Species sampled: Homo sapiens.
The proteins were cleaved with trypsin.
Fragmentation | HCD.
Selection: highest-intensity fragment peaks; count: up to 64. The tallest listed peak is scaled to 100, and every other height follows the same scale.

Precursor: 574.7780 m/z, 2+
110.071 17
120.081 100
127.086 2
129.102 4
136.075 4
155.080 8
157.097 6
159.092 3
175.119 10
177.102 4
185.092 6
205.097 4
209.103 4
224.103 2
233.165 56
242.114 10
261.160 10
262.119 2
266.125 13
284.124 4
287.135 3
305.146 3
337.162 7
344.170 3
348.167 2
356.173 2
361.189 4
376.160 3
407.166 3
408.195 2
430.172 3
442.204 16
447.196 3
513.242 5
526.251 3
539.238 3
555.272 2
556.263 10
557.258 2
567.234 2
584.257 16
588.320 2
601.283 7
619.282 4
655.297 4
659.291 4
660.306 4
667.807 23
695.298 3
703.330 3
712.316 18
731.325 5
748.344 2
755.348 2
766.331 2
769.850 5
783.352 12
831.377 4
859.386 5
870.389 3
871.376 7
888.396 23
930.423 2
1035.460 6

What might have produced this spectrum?
LFGGNFAHQAS (confident)

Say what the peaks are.
120.081 is imm. F; 233.165 is a2; 888.396 is y9; 110.071 is imm. H; 442.204 is y4; 266.125 is internal HQ; 261.160 is b2; 871.376 is y9-NH3; 337.162 is internal AHQ; 1035.460 is y10; 513.242 is y5; 619.282 is b6-NH3; 209.103 is internal AH; 831.377 is y8; 177.102 is internal FG-CO; 660.306 is y6; 205.097 is internal FG; 287.135 is y3-H2O; 376.160 is internal FGGN; 305.146 is y3; 870.389 is y9-H2O; 262.119 is internal NF; 356.173 is internal FAH

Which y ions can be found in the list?
y3, y4, y5, y6, y8, y9 and y10.

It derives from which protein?
Tripeptidyl-peptidase 1 (TPP1, O14773), residues 246 to 256.

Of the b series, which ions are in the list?
b2.